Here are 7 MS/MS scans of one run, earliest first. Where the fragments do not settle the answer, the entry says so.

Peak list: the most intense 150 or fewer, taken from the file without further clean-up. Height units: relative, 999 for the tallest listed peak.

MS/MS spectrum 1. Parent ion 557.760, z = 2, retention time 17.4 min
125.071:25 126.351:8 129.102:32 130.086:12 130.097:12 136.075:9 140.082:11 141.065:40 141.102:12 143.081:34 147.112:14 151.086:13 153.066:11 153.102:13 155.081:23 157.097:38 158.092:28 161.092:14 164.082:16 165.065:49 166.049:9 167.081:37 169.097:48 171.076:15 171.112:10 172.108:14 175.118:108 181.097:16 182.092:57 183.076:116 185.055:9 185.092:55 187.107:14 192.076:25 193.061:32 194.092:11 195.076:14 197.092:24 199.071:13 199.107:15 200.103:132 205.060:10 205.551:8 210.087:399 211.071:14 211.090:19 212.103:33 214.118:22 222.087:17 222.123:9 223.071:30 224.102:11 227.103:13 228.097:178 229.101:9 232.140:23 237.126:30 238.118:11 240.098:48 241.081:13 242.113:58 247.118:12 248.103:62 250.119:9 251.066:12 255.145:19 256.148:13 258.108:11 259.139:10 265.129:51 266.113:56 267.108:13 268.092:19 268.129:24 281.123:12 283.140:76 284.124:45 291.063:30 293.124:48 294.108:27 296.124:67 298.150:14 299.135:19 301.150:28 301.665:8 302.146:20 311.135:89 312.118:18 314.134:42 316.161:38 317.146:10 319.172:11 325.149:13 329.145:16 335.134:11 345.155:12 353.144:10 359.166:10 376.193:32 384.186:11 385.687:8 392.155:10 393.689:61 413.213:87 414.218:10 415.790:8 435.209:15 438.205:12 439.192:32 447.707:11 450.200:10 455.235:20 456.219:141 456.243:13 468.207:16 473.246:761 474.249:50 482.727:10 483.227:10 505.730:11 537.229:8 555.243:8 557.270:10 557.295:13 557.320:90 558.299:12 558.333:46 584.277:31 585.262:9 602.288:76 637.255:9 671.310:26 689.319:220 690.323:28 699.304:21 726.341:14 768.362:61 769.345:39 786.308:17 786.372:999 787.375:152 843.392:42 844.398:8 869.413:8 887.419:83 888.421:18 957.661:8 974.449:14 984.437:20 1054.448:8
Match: [Delta:H(2)C(2)]-NSTPSEPGSGR
How sure: 90%
Intensity explained: 69%; Residues whose order the peaks leave open: none
Interpreted peaks:
mz,ion
175.118,y1
232.140,y2
319.172,y3
376.193,y4
473.246,y5
237.126,y5++
602.288,y6
689.319,y7
786.372,y8
393.689,y8++
887.419,y9
974.449,y10
141.065,b1
228.097,b2
329.145,b3
158.092,y1-NH3
302.146,y3-NH3
359.166,y4-NH3
455.235,y5-H2O
456.219,y5-NH3
584.277,y6-H2O
585.262,y6-NH3
671.310,y7-H2O
768.362,y8-H2O
769.345,y8-NH3
869.413,y9-H2O
435.209,y9-H2O++
210.087,b2-H2O
211.071,b2-NH3
311.135,b3-H2O
312.118,b3-NH3
200.103,a2
301.150,a3
155.081,internal PG
157.097,internal PS-CO
167.081,internal PS-H2O
171.112,internal TP-CO
181.097,internal TP-H2O
185.092,internal PS
199.107,internal TP
224.102,internal PGS-H2O
227.103,internal EP
242.113,internal PGS
266.113,internal EPG-H2O
284.124,internal EPG
296.124,internal PSE-H2O
299.135,internal PGSG
314.134,internal PSE
468.207,internal PSEPG
555.243,internal PSEPGS
211.090,b2-H2O isotope
229.101,b2 isotope
456.243,y5-H2O isotope
474.249,y5 isotope
690.323,y7 isotope
787.375,y8 isotope
888.421,y9 isotope

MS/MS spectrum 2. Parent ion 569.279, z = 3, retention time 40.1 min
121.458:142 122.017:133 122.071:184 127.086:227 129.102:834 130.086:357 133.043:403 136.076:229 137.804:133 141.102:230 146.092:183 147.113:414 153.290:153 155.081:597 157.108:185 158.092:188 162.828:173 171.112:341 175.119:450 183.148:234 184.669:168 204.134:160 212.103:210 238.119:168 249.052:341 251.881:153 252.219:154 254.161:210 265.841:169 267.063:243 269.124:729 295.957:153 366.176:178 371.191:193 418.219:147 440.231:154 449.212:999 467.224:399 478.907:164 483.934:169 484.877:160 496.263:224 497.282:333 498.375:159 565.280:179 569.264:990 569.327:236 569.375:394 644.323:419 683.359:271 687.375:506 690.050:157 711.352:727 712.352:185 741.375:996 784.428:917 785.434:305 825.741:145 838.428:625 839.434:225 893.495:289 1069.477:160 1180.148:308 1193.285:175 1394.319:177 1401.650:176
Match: [Delta:H(2)C(2)]-AGGGPTLQC[Carbamidomethyl]PPPSSPEK
How sure: 90%
Intensity explained: 38%; Residues whose order the peaks leave open: A1-G2, L7-C9, P12-E16
Interpreted peaks:
mz,ion
147.113,y1
644.323,y6
741.375,y7
371.191,y7++
838.428,y8
155.081,b2
212.103,b3
269.124,b4
366.176,b5
467.224,b6
129.102,y1-H2O
130.086,y1-NH3
449.212,b6-H2O
127.086,a2
133.043,C(cam) immonium
839.434,y8 isotope

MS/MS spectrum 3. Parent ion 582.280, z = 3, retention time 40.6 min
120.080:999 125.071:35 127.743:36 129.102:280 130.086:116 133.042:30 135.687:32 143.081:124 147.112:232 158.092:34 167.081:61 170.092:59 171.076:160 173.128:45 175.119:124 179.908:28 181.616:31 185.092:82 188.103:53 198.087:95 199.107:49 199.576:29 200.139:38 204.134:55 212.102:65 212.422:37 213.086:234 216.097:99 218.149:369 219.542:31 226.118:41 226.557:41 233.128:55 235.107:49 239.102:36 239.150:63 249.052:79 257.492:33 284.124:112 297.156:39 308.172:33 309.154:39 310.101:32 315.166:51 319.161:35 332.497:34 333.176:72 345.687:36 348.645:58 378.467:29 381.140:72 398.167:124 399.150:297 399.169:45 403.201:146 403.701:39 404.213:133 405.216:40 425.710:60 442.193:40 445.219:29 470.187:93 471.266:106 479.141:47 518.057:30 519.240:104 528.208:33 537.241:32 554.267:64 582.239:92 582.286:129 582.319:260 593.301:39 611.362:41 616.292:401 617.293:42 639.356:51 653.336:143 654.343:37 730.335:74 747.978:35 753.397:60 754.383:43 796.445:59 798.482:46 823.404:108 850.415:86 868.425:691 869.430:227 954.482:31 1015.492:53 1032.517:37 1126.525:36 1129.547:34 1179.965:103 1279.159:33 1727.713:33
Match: [Carbamidomethyl]-GTVRPANDFNPDADAK
How sure: 70%
Alternatives: something unlisted (confidence 30%)
Interpreted peaks:
mz,ion
147.112,y1
218.149,y2
333.176,y3
404.213,y4
519.240,y5
616.292,y6
730.335,y7
216.097,b2
315.166,b3
471.266,b4
639.356,b6
753.397,b7
868.425,b8
1015.492,b9
129.102,y1-H2O
130.086,y1-NH3
200.139,y2-H2O
198.087,b2-H2O
297.156,b3-H2O
850.415,b8-H2O
425.710,b8-H2O++
188.103,a2
611.362,a6
185.092,internal PD-CO
212.102,internal NP
213.086,internal PD
284.124,internal PDA
398.167,internal PAND
399.150,internal PDAD
470.187,internal PDADA
120.080,F immonium
399.169,internal PAND isotope
405.216,y4 isotope
617.293,y6 isotope
869.430,b8 isotope

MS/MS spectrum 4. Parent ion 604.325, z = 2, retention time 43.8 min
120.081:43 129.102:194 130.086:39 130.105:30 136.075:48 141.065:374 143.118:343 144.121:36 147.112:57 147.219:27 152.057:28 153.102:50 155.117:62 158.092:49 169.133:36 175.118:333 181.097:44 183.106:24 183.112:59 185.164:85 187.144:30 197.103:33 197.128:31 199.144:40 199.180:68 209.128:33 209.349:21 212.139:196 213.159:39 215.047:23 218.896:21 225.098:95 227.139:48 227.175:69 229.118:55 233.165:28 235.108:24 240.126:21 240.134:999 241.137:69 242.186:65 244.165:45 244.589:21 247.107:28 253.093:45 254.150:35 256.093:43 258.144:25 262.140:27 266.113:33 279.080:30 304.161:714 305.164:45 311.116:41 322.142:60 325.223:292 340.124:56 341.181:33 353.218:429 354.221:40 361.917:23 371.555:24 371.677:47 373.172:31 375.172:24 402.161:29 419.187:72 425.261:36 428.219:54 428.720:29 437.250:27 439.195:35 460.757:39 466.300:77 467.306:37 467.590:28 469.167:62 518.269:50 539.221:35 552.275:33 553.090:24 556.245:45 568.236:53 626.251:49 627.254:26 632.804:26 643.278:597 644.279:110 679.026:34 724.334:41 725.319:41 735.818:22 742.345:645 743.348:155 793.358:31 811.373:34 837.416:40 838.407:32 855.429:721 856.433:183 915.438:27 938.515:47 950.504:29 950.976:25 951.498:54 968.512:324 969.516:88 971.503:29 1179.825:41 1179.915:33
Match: [Delta:H(2)C(2)]-GGVILVSHDER
How sure: 90%
Intensity explained: 74%; Residues whose order the peaks leave open: G1-G2
Interpreted peaks:
mz,ion
175.118,y1
304.161,y2
419.187,y3
556.245,y4
643.278,y5
322.142,y5++
742.345,y6
371.677,y6++
855.429,y7
428.219,y7++
968.512,y8
141.065,b2
240.134,b3
353.218,b4
466.300,b5
158.092,y1-NH3
402.161,y3-NH3
539.221,y4-NH3
626.251,y5-NH3
724.334,y6-H2O
725.319,y6-NH3
837.416,y7-H2O
838.407,y7-NH3
950.504,y8-H2O
212.139,a3
325.223,a4
185.164,internal VI-CO
197.103,internal SH-CO
199.180,internal IL-CO
213.159,internal VI
225.098,internal SH
227.175,internal IL
253.093,internal HD
340.124,internal SHD
437.250,internal LVSH
439.195,internal VSHD
469.167,internal SHDE
241.137,b3 isotope
305.164,y2 isotope
354.221,b4 isotope
428.720,y7++ isotope
467.306,b5 isotope
627.254,y5-NH3 isotope
644.279,y5 isotope
743.348,y6 isotope
856.433,y7 isotope
969.516,y8 isotope

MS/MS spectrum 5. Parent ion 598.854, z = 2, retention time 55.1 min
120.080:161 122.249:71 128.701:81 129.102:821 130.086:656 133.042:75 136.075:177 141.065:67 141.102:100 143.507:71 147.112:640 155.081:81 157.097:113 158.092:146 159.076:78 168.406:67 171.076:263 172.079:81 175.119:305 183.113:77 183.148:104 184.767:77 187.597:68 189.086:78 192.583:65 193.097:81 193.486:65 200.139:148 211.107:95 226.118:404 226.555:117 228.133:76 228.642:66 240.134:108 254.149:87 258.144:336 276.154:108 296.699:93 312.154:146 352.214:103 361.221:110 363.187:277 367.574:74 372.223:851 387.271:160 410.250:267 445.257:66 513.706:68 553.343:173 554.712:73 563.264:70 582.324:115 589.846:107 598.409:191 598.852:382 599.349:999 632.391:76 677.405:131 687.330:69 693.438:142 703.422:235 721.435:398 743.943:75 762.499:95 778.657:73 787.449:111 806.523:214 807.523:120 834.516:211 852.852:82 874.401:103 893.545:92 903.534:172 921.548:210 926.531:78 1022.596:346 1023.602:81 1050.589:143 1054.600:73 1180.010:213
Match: [Delta:H(2)C(2)]-LNRPLTLSEK
How sure: 80%
Alternatives: something unlisted (confidence 20%)
Interpreted peaks:
mz,ion
147.112,y1
276.154,y2
363.187,y3
787.449,y7
254.149,b2
410.250,b3
721.435,b6
361.221,b6++
834.516,b7
921.548,b8
1050.589,b9
129.102,y1-H2O
130.086,y1-NH3
258.144,y2-H2O
926.531,y8-NH3
703.422,b6-H2O
352.214,b6-H2O++
903.534,b8-H2O
693.438,a6
806.523,a7
1022.596,a9
589.846,prec-H2O++
598.852,prec++
807.523,a7 isotope
1023.602,a9 isotope

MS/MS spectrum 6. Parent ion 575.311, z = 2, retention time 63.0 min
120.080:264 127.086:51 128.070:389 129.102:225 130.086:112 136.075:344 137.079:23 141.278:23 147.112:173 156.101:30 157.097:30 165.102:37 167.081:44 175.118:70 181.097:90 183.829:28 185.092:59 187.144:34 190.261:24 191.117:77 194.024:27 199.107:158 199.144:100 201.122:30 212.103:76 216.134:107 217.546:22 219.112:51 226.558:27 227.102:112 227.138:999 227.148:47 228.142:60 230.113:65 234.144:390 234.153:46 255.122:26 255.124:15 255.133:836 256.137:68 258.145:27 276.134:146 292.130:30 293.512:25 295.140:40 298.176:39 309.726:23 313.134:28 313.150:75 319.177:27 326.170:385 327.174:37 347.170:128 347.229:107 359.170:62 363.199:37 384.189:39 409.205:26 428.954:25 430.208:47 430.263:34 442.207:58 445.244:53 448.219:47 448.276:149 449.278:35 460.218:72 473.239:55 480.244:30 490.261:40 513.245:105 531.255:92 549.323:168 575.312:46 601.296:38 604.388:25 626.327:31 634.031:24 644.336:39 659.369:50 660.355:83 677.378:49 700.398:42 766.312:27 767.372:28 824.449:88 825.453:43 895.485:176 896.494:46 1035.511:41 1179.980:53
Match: [Delta:H(2)C(2)]-VEAFQTTISK
How sure: 90%
Intensity explained: 64%; Residues whose order the peaks leave open: V1-E2
Interpreted peaks:
mz,ion
147.112,y1
234.144,y2
347.229,y3
448.276,y4
549.323,y5
677.378,y6
824.449,y7
895.485,y8
255.133,b2
326.170,b3
473.239,b4
601.296,b5
129.102,y1-H2O
130.086,y1-NH3
216.134,y2-H2O
430.263,y4-H2O
659.369,y6-H2O
660.355,y6-NH3
227.138,a2
298.176,a3
445.244,a4
575.312,prec++
191.117,internal AF-CO
201.122,internal IS
212.103,internal QT-H2O
219.112,internal AF
230.113,internal QT
276.134,internal FQ
347.170,internal AFQ
448.219,internal AFQT
120.080,F immonium
228.142,a2 isotope
256.137,b2 isotope
327.174,b3 isotope
449.278,y4 isotope
825.453,y7 isotope
896.494,y8 isotope

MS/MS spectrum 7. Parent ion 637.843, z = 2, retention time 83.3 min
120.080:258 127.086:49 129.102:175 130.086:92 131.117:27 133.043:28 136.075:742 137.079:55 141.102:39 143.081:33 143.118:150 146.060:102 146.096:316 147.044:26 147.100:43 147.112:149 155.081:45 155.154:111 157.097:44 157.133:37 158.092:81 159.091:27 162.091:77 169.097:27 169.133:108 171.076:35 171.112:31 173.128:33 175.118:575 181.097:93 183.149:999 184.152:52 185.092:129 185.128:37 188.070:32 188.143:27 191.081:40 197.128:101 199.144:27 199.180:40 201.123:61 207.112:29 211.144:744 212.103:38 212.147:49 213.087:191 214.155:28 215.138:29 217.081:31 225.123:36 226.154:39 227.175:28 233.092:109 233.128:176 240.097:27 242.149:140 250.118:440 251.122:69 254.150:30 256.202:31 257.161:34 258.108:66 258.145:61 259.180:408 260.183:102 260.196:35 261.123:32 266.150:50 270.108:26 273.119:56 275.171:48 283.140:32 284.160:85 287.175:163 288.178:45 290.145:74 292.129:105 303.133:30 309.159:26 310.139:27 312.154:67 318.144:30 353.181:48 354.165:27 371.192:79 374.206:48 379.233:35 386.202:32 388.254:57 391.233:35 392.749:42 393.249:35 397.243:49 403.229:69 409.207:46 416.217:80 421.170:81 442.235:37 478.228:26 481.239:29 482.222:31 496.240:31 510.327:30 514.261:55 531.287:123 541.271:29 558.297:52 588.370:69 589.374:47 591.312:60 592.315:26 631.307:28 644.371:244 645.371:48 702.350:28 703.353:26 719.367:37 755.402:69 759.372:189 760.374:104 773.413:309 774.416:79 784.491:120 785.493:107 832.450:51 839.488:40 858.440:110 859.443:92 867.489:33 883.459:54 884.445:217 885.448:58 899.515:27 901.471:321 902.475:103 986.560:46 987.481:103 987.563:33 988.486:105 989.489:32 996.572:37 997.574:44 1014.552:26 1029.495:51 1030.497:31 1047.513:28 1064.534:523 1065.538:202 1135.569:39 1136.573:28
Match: [Delta:H(2)C(2)]-LAYQELQIDR
How sure: 85%
Alternatives: something unlisted (confidence 15%)
Intensity explained: 47%; Residues whose order the peaks leave open: none
Interpreted peaks:
mz,ion
175.118,y1
290.145,y2
403.229,y3
531.287,y4
644.371,y5
773.413,y6
901.471,y7
1064.534,y8
1135.569,y9
211.144,b2
374.206,b3
631.307,b5
158.092,y1-NH3
273.119,y2-NH3
386.202,y3-NH3
514.261,y4-NH3
755.402,y6-H2O
883.459,y7-H2O
884.445,y7-NH3
442.235,y7-H2O++
1047.513,y8-NH3
183.149,a2
214.155,internal LQ-CO
240.097,internal QE-H2O
242.149,internal LQ
258.108,internal QE
292.129,internal YQ
353.181,internal QEL-H2O
371.192,internal QEL
421.170,internal YQE
136.075,Y immonium
137.079,Y immonium isotope
184.152,a2 isotope
212.147,b2 isotope
645.371,y5 isotope
774.416,y6 isotope
885.448,y7-NH3 isotope
902.475,y7 isotope
1065.538,y8 isotope
1136.573,y9 isotope

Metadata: The sample was taken from Homo sapiens. Recorded for this sample: strain: OCI-AML5; material: cells. Digestion enzyme: trypsin. Note that the data were acquired on Q Exactive HF with HCD fragmentation.